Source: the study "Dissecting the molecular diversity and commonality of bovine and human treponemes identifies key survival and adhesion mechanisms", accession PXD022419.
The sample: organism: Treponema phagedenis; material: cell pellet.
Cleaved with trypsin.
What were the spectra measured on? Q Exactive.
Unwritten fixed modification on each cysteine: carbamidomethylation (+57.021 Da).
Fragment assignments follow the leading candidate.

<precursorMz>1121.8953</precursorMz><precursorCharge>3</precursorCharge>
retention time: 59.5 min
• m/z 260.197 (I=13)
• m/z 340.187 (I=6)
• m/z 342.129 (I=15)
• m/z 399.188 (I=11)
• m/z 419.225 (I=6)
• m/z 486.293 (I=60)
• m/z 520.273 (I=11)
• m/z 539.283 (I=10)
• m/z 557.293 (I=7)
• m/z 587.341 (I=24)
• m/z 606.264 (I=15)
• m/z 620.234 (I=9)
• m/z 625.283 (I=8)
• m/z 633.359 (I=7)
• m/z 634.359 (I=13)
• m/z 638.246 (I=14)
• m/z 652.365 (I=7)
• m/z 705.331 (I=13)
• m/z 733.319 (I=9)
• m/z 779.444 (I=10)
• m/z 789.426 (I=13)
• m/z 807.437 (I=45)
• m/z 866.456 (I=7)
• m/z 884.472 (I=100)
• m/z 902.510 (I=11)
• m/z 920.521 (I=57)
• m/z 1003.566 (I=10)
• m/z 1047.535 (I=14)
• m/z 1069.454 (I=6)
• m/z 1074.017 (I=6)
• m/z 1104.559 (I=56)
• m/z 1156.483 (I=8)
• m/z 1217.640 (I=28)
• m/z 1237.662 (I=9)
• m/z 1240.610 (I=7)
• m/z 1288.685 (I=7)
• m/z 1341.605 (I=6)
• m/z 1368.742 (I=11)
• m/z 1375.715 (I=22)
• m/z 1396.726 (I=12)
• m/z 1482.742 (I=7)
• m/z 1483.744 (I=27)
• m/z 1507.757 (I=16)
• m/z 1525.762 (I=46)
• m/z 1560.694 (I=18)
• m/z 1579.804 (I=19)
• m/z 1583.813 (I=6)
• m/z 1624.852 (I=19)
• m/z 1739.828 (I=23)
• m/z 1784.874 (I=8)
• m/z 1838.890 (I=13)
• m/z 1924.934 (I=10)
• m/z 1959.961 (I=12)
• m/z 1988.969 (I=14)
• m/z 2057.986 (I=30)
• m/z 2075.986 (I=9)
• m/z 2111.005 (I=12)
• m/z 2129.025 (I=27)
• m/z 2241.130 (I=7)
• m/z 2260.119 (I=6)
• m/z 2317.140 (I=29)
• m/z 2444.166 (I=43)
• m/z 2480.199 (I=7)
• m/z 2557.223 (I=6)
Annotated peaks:
260.197 y_2
340.187 int PEI
399.188 int PAET
486.293 y_4
539.283 b_5-18
557.293 b_5
587.341 y_5
606.264 int PQNHE
625.283 int PAETPE
652.365 b_6-18
705.331 int PQNHEV
779.444 a_7
789.426 b_7-18
807.437 b_7
866.456 y_8-18
884.472 y_8
902.510 b_8-18
920.521 b_8
1047.535 y_9
1074.017 b_19^2
1104.559 y_10
1217.640 y_11
1240.610 b_22^2
1288.685 y_12
1368.742 a_12
1375.715 y_13
1396.726 b_12
1507.757 b_13-18
1525.762 b_13
1579.804 y_15
1624.852 b_14
1739.828 y_16
1784.874 b_15
1838.890 y_17
1988.969 b_17
2057.986 b_18-18
2075.986 b_18
2129.025 b_19-18
2260.119 b_20
2317.140 b_21
2444.166 y_22
2480.199 b_22
2557.223 y_23
Likeliest peptide: EVLNTLHIPQNHEVCGFSALGYPAETPEIK, firm
PTMs: only the fixed ones
Molecular formula: C150H231N39O47S
Calculated mass: 3362.6605 Da
Share of listed intensity explained: 80%
Bond coverage: 16 of 29
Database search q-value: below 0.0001
Source protein: Nitroreductase family protein (FUT82_07245, A0A0B7GP72)
Protein positions: 132-161